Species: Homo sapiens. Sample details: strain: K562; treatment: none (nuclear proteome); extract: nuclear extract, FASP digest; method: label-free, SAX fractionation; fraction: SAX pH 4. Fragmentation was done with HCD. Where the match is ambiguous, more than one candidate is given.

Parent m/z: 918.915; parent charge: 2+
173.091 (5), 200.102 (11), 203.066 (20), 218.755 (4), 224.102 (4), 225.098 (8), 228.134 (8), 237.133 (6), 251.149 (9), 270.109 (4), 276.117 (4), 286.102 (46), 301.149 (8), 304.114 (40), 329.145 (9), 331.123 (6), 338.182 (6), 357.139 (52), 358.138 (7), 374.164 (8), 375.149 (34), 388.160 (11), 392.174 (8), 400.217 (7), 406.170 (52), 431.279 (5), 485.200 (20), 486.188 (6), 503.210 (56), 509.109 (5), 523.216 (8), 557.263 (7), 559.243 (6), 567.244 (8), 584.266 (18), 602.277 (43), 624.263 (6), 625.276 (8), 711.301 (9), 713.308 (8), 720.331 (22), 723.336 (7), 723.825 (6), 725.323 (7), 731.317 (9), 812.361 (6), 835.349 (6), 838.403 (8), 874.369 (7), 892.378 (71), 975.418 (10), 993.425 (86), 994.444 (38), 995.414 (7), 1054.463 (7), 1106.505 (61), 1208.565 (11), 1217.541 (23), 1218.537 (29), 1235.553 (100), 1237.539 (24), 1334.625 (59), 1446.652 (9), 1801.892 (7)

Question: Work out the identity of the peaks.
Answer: y3 +HSY (406.170), y6 +NSL (720.331), y7 +D (835.349), y8 +G (892.378), y9 +T (993.425), y10 +L (1106.505), y11 +E (1235.553), y12 +V (1334.625), b2 +SD (203.066), b3 +T (304.114), b4 +A (375.149), b5 +Q (503.210), b6 +V (602.277), b7 +E (731.317), y3-H2O (388.160), y8-H2O (874.369), y9-H2O (975.418), y11-H2O (1217.541), y11-NH3 (1218.537), y13-NH3++ (723.336), b3-H2O (286.102), b4-H2O (357.139), b5-H2O (485.200), b5-NH3 (486.188), b6-H2O (584.266), b7-H2O (713.308), a3 (276.117), TA internal (173.091), AQ internal (200.102), HS internal (225.098), QV internal (228.134), LH internal (251.149), TAQ internal (301.149), SLH internal (338.182), TAQV internal (400.217)

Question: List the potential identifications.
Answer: SDTAQVELTGDNSLHSY (prob. 99%)

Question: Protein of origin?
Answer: Peptide-N(4)-(N-acetyl-beta-glucosaminyl)asparagine amidase (NGLY1, Q96IV0), residues 587 to 603.

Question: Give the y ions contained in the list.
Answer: y3, y6, y7, y8, y9, y10, y11 and y12.